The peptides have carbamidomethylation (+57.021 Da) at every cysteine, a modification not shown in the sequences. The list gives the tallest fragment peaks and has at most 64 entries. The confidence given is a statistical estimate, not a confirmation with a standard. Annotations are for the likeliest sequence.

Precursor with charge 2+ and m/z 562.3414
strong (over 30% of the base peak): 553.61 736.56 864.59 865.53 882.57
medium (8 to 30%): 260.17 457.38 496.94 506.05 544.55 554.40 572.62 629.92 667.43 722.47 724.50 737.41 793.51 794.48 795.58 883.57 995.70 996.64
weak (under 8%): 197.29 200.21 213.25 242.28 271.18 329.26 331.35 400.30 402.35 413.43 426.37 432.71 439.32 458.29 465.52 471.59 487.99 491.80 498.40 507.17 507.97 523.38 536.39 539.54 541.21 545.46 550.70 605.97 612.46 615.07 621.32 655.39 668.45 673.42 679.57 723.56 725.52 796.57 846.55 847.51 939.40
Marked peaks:
y2 +KL	260.17
y3 +A	331.35
y4 +A	402.35
y7 +PPA	667.43
y8 +G	724.50
y9 +A	795.58
y10 +S	882.57
y11 +L	995.70
y11²⁺	498.40
b3 +KLS	329.26
b4 +A	400.30
b5 +G	457.38
b8 +PPA	722.47
b9 +A	793.51
b10 +A	864.59
b11²⁺ +K	496.94
b5-H2O	439.32
b6-H2O	536.39
b10-H2O	846.55
prec-H2O²⁺	553.61
y7 isotope	668.45
b8 isotope	723.56
y8 isotope	725.52
b9 isotope	794.48
y9 isotope	796.57
b10 isotope	865.53
y10 isotope	883.57
y11 isotope	996.64
Proposed peptide: KLSAGPPAAAKL
Conf.: 0.99
Mods: none | Bonds covered: 9 of 11 | From protein: Uncharacterized protein (CHLRE_16g695050v5, A0A2K3CS97) | Precursor neutral mass: 1122.668 Da | Order taken from the database: P6-A8

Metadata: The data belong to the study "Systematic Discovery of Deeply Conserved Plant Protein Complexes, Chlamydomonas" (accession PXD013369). organism=Chlamydomonas reinhardtii. Conditions of this sample: run type: fraction series; strain: UTEX 2337 (cell wall-less); material: whole cells; extract: nuclear extract (CelLytic PN kit); method: size exclusion fractionation (BioSep-SEC-s4000), Orbitrap Fusion; fraction: 34. Peptides were generated by digestion with trypsin. Fragment tolerance: 0.5 m/z.